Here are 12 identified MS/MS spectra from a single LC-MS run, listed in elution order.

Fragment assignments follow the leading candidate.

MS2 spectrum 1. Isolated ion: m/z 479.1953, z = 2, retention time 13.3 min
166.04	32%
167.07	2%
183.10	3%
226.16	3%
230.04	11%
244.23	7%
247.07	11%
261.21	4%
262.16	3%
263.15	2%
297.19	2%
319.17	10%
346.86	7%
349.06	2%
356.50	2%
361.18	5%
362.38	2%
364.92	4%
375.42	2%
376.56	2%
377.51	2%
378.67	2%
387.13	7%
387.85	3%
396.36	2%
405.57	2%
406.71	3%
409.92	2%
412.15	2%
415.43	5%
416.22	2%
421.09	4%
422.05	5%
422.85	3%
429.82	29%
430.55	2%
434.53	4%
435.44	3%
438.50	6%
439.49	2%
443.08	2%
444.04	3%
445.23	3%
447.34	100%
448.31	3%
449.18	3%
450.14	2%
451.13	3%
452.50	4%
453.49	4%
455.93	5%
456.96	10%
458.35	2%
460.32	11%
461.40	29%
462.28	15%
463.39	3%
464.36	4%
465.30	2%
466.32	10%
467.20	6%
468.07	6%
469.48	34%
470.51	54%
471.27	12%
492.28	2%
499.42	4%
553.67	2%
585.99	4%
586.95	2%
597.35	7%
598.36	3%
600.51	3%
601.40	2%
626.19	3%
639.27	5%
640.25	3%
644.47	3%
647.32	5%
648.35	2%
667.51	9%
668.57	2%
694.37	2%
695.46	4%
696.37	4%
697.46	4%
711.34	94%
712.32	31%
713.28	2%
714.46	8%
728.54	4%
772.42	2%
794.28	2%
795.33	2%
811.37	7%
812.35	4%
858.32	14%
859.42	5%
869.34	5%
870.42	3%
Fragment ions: 711.34 [y6], 470.51 [p-H2O++], 712.32 [y6 iso1], 429.82 [y7++], 858.32 [y7], 247.07 [b2], 319.17 [y3], 466.32 [y4], 811.37 [b7], 597.35 [y5], 244.23 [y2-H2O], 361.18 [b3], 639.27 [b5], 859.42 [y7 iso1], 812.35 [b7 iso1], 262.16 [y2], 598.36 [y5 iso1], 794.28 [b7-NH3], 492.28 [b4], 362.38 [b3 iso1]
Rank 1: VM[+15.9949]NMM[+15.9949]GDK - very strong, 98%
Elemental formula: C36H64N10O14S3; Monoisotopic mass: 956.3766 Da; Mass error: -0.5 ppm; Measured neutral mass: 956.376 Da; Order not fixed by the main ion series: none

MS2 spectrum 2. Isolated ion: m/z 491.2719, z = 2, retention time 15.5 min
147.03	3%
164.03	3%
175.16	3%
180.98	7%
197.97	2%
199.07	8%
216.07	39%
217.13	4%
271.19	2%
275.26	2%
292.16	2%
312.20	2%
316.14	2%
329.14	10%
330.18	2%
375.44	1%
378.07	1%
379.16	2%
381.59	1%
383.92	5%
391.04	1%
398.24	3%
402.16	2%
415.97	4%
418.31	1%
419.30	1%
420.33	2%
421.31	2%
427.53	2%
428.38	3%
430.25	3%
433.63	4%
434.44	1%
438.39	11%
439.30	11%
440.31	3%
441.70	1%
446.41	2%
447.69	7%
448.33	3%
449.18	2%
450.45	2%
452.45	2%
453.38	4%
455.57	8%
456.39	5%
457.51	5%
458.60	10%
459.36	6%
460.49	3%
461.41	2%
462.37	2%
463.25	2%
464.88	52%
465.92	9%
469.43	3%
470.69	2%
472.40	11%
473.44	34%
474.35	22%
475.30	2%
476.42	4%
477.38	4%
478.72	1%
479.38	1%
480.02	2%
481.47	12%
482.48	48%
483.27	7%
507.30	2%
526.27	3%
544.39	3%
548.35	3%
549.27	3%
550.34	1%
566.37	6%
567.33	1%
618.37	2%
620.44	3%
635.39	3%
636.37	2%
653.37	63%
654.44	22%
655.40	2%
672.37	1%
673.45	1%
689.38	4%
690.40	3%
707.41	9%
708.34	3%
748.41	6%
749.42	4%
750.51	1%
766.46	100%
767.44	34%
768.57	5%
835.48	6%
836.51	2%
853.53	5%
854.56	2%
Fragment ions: 766.46 [y6], 653.37 [y5], 482.48 [p-H2O++], 216.07 [b2], 767.44 [y6 iso1], 654.44 [y5 iso1], 438.39 [y3], 329.14 [b3], 707.41 [b6], 199.07 [b2-NH3], 566.37 [y4], 835.48 [b7], 689.38 [b6-H2O], 635.39 [y5-H2O], 708.34 [b6 iso1], 544.39 [b5], 548.35 [y4-H2O], 398.24 [b4-H2O], 526.27 [b5-H2O], 420.33 [y3-H2O], 836.51 [b7 iso1], 567.33 [y4 iso1]
Rank 1: SQLSQYKK - very strong, 99%
Elemental formula: C43H72N12O14; Monoisotopic mass: 980.5291 Da; Mass error: +0.2 ppm; Measured neutral mass: 980.529 Da; Order not fixed by the main ion series: S1-Q2

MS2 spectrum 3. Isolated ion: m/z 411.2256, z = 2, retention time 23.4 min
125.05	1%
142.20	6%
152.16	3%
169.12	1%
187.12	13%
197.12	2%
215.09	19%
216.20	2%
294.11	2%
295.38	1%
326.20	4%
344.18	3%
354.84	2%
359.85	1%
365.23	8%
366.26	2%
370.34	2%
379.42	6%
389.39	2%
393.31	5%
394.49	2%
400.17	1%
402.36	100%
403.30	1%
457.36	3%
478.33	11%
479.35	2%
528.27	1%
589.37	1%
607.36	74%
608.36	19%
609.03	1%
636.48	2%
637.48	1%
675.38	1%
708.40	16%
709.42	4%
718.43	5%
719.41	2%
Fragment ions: 402.36 [p-H2O++], 607.36 [y5], 215.09 [b2], 608.36 [y5 iso1], 708.40 [y6], 187.12 [a2], 478.33 [y4], 365.23 [y3], 326.20 [b3-H2O], 709.42 [y6 iso1], 344.18 [b3], 457.36 [b4], 197.12 [b2-H2O], 354.84 [y6++], 479.35 [y4 iso1], 366.26 [y3 iso1], 675.38 [b6]
Rank 1: LTELAM[+15.9949]K - very strong, 99%
Elemental formula: C35H64N8O12S; Monoisotopic mass: 820.4364 Da; Mass error: +0.3 ppm; Measured neutral mass: 820.437 Da; Order not fixed by the main ion series: A5-M6

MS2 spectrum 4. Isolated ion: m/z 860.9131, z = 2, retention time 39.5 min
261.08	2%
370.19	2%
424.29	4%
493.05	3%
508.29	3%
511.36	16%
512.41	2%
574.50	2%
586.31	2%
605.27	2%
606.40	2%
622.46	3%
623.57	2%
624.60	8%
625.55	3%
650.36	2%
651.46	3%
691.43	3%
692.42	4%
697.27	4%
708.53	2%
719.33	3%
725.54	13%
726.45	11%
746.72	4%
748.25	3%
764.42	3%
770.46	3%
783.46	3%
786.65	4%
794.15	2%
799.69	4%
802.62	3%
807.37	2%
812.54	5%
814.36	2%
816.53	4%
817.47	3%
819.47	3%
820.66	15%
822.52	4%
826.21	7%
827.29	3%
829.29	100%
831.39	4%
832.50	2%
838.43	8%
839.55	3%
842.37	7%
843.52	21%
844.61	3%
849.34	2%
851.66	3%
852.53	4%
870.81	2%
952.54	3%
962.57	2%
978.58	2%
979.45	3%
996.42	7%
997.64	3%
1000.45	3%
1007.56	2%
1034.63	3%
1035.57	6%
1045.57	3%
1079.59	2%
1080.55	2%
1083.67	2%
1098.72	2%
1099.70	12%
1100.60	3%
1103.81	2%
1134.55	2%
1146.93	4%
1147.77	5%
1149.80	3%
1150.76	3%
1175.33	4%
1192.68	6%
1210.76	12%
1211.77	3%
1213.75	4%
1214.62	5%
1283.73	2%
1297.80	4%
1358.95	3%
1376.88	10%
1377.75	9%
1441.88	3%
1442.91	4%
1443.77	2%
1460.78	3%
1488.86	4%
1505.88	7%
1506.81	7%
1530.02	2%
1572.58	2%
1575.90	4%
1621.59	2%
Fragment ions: 511.36 [y4], 820.66 [y7-H2O], 725.54 [y6], 1099.70 [y9], 1210.76 [b10], 1376.88 [y11], 1377.75 [y11 iso1], 838.43 [y7], 624.60 [y5], 1506.81 [y12 iso1], 1505.88 [y12], 1192.68 [b10-H2O], 424.29 [y3], 1488.86 [y12-NH3], 1297.80 [b11], 1213.75 [y10], 1442.91 [b12-H2O], 508.29 [b4], 622.46 [b5], 1100.60 [y9 iso1], 1211.77 [b10 iso1], 839.55 [y7 iso1], 1460.78 [b12], 625.55 [y5 iso1], 512.41 [y4 iso1], 978.58 [b8-H2O], 1079.59 [b9-H2O]
Rank 1: SKEYNNM[+15.9949]ITLSYNK - very strong, 99%
Elemental formula: C74H117N19O26S; Monoisotopic mass: 1719.8138 Da; Mass error: -1.2 ppm; Measured neutral mass: 1719.812 Da; Order not fixed by the main ion series: S1-K2, N6-M7, N13-K14

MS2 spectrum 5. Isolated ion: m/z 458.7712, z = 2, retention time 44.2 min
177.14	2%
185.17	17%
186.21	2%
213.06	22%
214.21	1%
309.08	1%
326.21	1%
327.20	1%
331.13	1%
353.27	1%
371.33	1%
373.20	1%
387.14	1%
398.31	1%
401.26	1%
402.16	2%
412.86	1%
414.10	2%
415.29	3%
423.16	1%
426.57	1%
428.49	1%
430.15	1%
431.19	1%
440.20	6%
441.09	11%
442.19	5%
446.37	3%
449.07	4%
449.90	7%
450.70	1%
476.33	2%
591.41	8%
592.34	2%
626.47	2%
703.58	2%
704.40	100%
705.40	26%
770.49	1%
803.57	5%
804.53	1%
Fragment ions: 704.40 [y6], 705.40 [y6 iso1], 213.06 [b2], 185.17 [a2], 441.09 [b4], 591.41 [y5], 449.90 [p-H2O++], 803.57 [y7], 592.34 [y5 iso1], 804.53 [y7 iso1]
Rank 1: IVIDSLEK - very strong, 99%
Elemental formula: C41H73N9O14; Monoisotopic mass: 915.5277 Da; Mass error: +0.2 ppm; Measured neutral mass: 915.528 Da; Order not fixed by the main ion series: S5-K8

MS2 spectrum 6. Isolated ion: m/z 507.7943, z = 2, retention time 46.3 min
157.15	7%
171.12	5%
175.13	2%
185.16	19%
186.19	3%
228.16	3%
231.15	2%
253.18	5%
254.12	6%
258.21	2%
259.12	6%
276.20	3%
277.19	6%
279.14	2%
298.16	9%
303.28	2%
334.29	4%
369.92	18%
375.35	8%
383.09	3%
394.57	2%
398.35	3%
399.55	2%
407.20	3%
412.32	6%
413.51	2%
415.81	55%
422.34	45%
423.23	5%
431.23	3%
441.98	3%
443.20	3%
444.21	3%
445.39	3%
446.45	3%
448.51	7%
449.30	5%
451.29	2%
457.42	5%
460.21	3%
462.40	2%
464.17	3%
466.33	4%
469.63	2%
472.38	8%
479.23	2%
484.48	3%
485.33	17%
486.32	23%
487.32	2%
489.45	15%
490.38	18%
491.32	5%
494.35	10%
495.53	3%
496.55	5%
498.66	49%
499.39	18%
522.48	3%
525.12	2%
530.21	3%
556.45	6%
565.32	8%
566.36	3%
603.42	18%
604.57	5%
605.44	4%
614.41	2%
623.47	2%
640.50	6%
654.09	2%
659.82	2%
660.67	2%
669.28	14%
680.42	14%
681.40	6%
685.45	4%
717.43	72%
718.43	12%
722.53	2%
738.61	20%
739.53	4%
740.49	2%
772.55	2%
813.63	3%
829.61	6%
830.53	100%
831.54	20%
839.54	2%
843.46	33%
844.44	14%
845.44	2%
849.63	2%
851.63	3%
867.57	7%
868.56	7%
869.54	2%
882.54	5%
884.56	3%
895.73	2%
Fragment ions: 830.53 [y7], 717.43 [y6], 415.81 [y7++], 498.66 [p-H2O++], 486.32 [y4-H2O], 831.54 [y7 iso1], 185.16 [b2], 603.42 [y5], 718.43 [y6 iso1], 494.35 [b5-NH3], 298.16 [b3], 472.38 [y8++], 375.35 [y3], 157.15 [a2], 868.56 [b8], 640.50 [b6], 412.32 [b4], 604.57 [y5 iso1], 495.53 [b5-NH3 iso1], 276.20 [y2], 722.53 [b7-NH3], 623.47 [b6-NH3], 869.54 [b8 iso1], 258.21 [y2-H2O], 413.51 [b4 iso1]
Rank 1: ALINVEVEK - very strong, 99%
Elemental formula: C45H79N11O15; Monoisotopic mass: 1013.5757 Da; Mass error: -1.6 ppm; Measured neutral mass: 1013.574 Da; Order not fixed by the main ion series: V5-E6

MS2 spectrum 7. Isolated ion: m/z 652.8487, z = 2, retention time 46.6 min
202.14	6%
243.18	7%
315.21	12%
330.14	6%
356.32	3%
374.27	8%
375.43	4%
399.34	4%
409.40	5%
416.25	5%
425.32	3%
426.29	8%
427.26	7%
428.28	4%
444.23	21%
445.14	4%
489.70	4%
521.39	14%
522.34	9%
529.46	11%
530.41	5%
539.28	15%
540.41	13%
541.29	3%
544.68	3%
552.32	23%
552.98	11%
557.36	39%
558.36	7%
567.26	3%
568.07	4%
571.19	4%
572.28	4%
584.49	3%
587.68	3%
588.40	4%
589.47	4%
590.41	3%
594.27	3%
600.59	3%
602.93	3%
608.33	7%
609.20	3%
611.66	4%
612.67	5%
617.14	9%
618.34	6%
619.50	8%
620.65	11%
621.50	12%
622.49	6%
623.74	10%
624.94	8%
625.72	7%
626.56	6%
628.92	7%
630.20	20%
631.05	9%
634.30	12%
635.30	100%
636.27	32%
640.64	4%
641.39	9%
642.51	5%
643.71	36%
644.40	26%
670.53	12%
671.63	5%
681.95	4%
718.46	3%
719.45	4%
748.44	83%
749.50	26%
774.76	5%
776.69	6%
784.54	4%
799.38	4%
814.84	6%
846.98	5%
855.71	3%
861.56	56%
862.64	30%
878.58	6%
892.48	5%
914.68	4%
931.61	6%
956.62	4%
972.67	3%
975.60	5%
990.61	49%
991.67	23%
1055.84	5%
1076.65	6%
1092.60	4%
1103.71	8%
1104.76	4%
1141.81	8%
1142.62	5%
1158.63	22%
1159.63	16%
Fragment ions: 635.30 [y5], 748.44 [y6], 861.56 [y7], 990.61 [y8], 557.36 [b5], 643.71 [p-H2O++], 636.27 [y5 iso1], 862.64 [y7 iso1], 749.50 [y6 iso1], 991.67 [y8 iso1], 552.32 [y9++], 1158.63 [b10], 444.23 [b4], 1159.63 [b10 iso1], 539.28 [b5-H2O], 521.39 [y4], 670.53 [b6], 315.21 [b3], 374.27 [y3], 1103.71 [y9], 426.29 [b4-H2O], 243.18 [y2-NH3], 558.36 [b5 iso1], 202.14 [b2], 931.61 [b8], 671.63 [b6 iso1], 416.25 [a4], 1104.76 [y9 iso1], 784.54 [b7], 445.14 [b4 iso1], 356.32 [y3-H2O], 972.67 [y8-H2O]
Rank 1: SNIEIINM[+15.9949]NIK - very strong, 99%
Elemental formula: C55H97N15O19S; Monoisotopic mass: 1303.6806 Da; Mass error: +1.7 ppm; Measured neutral mass: 1303.683 Da; Order not fixed by the main ion series: S1-N2, N9-I10

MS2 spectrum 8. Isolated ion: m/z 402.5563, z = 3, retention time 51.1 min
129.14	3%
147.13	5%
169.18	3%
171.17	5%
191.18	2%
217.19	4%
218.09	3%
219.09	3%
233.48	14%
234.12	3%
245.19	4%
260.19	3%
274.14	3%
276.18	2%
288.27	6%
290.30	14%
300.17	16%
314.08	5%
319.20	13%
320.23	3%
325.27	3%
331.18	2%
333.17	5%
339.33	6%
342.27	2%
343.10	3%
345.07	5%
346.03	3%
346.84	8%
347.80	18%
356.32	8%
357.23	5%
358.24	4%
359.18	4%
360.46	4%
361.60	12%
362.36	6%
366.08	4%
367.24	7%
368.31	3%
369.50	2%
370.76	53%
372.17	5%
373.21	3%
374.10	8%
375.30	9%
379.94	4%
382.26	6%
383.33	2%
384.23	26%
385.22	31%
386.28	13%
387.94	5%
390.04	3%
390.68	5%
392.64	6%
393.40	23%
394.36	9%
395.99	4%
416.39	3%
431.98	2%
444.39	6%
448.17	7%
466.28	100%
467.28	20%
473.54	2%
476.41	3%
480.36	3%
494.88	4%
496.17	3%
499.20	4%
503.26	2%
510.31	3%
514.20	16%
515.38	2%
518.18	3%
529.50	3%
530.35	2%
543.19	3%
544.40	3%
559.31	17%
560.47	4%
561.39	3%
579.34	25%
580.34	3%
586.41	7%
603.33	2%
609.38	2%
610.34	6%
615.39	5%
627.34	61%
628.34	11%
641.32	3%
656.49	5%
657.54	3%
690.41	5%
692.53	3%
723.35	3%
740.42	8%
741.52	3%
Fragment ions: 466.28 [y4], 627.34 [b6], 370.76 [b7++], 579.34 [y5], 467.28 [y4 iso1], 514.20 [b5], 290.30 [y5++], 319.20 [y3], 628.34 [b6 iso1], 740.42 [b7], 147.13 [y1], 580.34 [y5 iso1], 692.53 [y6], 741.52 [b7 iso1], 515.38 [b5 iso1], 342.27 [b3]
Rank 1: VNQGDLLFTAK - very strong, 99%
Elemental formula: C54H88N14O17; Monoisotopic mass: 1204.6452 Da; Mass error: +1.6 ppm; Measured neutral mass: 1204.647 Da; Order not fixed by the main ion series: V1-Q3, G4-D5, T9-A10

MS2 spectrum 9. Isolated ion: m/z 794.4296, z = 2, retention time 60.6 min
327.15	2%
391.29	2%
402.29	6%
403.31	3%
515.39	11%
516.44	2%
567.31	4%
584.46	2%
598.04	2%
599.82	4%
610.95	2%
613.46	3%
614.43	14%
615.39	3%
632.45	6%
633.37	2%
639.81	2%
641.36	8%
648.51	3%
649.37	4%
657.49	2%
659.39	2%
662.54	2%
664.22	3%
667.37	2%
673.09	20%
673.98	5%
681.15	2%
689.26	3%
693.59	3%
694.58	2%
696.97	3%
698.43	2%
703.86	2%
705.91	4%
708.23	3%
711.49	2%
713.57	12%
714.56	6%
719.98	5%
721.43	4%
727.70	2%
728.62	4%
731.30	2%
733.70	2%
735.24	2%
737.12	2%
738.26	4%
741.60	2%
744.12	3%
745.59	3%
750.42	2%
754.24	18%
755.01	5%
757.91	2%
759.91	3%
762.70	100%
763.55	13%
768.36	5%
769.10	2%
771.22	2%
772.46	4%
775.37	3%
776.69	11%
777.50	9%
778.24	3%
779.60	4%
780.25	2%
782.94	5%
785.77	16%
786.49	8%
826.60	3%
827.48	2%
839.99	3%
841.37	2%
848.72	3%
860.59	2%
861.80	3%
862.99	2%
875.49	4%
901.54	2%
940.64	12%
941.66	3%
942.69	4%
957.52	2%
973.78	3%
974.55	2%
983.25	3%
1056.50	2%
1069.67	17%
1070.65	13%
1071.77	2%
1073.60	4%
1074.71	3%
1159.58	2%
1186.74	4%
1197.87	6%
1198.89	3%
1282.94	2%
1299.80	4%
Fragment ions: 673.09 [y12++], 1069.67 [y10], 785.77 [p-H2O++], 614.43 [y6], 1070.65 [y10 iso1], 940.64 [y9], 713.57 [y7], 515.39 [y5], 402.29 [y4], 714.56 [y7 iso1], 1197.87 [y11], 1299.80 [b11], 1186.74 [b10], 1073.60 [b9], 875.49 [b7], 941.66 [y9 iso1], 1198.89 [y11 iso1], 826.60 [y8], 1074.71 [b9 iso1], 615.39 [y6 iso1], 957.52 [b8-NH3], 516.44 [y5 iso1], 827.48 [y8 iso1]
Rank 1: NEM[+15.9949]KENIVVLLGGR - very strong, 99%
Elemental formula: C67H118N20O22S; Monoisotopic mass: 1586.8450 Da; Mass error: -0.2 ppm; Measured neutral mass: 1586.845 Da; Order not fixed by the main ion series: N1-E2, G12-R14

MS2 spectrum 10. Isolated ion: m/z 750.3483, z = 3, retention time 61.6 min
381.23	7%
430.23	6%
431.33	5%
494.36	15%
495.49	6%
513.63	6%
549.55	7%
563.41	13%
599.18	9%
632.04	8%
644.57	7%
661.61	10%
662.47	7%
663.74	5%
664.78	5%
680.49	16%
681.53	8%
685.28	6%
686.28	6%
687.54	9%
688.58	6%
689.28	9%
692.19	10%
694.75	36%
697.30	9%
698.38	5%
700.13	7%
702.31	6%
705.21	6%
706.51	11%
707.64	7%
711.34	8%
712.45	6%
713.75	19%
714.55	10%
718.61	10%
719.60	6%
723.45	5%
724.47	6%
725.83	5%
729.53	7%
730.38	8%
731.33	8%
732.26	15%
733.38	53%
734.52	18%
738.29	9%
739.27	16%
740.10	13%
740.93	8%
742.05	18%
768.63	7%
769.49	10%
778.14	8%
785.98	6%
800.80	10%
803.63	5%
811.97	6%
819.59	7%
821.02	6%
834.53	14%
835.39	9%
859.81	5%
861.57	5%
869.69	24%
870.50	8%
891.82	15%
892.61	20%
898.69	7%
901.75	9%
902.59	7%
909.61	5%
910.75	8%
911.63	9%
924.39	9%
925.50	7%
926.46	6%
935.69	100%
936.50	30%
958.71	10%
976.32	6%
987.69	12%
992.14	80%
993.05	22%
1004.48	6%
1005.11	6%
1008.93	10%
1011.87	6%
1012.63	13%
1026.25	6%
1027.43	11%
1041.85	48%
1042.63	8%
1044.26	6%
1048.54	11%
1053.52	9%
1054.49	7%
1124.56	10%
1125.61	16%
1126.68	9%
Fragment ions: 733.38 [b8-H2O], 734.52 [b8-H2O iso1], 1125.61 [b11], 680.49 [y6], 494.36 [y4], 800.80 [y14++], 1124.56 [y10], 924.39 [y8], 1053.52 [y9], 1126.68 [b11 iso1], 599.18 [b12++], 681.53 [y6 iso1], 1054.49 [y9 iso1], 381.23 [y3], 925.50 [y8 iso1], 495.49 [y4 iso1], 430.23 [b5]
Rank 1: TSGALGYTM[+15.9949]QVAEDESVLM[+15.9949]SK - very strong, 99%
Elemental formula: C93H153N23O37S2; Monoisotopic mass: 2248.0239 Da; Mass error: -0.4 ppm; Measured neutral mass: 2248.023 Da; Order not fixed by the main ion series: T1-L5, G6-Y7, T8-V11, D14-E15, S16-V17, M19-K21

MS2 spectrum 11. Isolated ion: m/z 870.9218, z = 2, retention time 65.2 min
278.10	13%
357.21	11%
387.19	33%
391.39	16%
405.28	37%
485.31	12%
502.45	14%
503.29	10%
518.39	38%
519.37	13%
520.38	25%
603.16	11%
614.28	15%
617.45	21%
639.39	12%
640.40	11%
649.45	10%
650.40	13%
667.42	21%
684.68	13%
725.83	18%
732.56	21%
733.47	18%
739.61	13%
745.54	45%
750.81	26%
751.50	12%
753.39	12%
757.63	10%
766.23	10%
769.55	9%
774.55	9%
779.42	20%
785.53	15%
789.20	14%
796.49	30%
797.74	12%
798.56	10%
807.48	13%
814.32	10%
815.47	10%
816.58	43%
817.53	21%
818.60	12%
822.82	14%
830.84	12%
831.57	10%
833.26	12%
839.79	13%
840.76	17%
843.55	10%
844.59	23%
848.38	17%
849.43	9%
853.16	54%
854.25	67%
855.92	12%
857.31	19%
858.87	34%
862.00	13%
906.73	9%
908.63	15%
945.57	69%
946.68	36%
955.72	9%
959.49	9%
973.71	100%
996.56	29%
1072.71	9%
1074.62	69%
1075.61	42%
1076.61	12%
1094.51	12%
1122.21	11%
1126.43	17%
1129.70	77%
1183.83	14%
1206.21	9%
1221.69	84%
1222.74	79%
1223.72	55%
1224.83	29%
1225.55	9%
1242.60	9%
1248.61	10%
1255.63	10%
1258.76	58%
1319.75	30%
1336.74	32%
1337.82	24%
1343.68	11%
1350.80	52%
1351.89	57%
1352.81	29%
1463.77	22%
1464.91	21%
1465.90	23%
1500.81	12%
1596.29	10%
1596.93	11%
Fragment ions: 1221.69 [y10], 1222.74 [y10 iso1], 1074.62 [y9], 945.57 [y8], 1350.80 [y11], 745.54 [y6], 816.58 [y7], 1075.61 [y9 iso1], 518.39 [y4], 405.28 [y3], 946.68 [y8 iso1], 1336.74 [b11], 1319.75 [b11-NH3], 796.49 [b6], 996.56 [b8], 520.38 [b4], 1337.82 [b11 iso1], 1465.90 [b12], 1463.77 [y12], 817.53 [y7 iso1], 667.42 [b5], 1464.91 [y12 iso1], 732.56 [y12++], 779.42 [b6-NH3], 391.39 [b3], 862.00 [p-H2O++], 650.40 [b5-NH3], 519.37 [y4 iso1], 278.10 [b2], 639.39 [a5], 649.45 [b5-H2O]
Rank 1: YNIEFEEANIIEEK - very strong, 99%
Elemental formula: C78H117N17O28; Monoisotopic mass: 1739.8254 Da; Mass error: +2.1 ppm; Measured neutral mass: 1739.829 Da; Order not fixed by the main ion series: Y1-N2, N9-I10, E13-K14

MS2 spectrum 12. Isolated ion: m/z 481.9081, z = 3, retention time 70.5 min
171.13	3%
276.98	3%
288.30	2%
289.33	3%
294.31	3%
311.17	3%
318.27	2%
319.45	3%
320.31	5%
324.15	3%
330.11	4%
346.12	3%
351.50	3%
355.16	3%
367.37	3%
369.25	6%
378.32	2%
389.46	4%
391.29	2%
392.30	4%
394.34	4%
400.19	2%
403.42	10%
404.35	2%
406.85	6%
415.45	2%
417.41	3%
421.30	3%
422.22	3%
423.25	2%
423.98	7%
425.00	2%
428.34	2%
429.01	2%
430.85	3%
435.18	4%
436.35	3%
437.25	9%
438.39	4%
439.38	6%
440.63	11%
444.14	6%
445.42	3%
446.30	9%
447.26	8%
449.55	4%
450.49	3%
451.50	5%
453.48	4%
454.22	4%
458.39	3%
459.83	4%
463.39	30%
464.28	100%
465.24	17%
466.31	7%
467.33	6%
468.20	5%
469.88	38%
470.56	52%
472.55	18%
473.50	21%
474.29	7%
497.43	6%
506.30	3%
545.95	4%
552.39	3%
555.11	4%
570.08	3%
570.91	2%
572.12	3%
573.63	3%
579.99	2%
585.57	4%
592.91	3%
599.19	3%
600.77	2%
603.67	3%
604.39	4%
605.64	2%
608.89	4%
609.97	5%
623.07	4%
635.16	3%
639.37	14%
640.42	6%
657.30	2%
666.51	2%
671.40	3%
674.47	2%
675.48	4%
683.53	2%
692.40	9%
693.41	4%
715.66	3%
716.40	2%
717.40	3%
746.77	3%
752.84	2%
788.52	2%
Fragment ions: 639.37 [y5], 403.42 [b7++], 692.40 [b6], 640.42 [y5 iso1], 693.41 [b6 iso1], 552.39 [y4], 288.30 [y2]
Rank 1: EGDLNYLSTYLR - strong, 90%
Elemental formula: C64H98N16O22; Monoisotopic mass: 1442.7042 Da; Mass error: -1.2 ppm; Measured neutral mass: 1442.702 Da; Order not fixed by the main ion series: E1-Y6, T9-Y10, L11-R12

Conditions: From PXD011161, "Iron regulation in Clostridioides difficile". The sample comes from Clostridioides difficile 050-P50-2011. The study examines how Clostridioides difficile adapts to iron limitation and what role the ferric uptake regulator Fur plays, using transcriptomics, proteomics and metabolomics. Wild type and a fur mutant were grown in minimal medium with low (0.2 µM) or high (15 µM) iron and harvested in exponential phase. Proteolytic enzyme: trypsin. The instrument was LTQ Orbitrap Elite, and the fragmentation method was CID. Fragment tolerance: 0.5 m/z.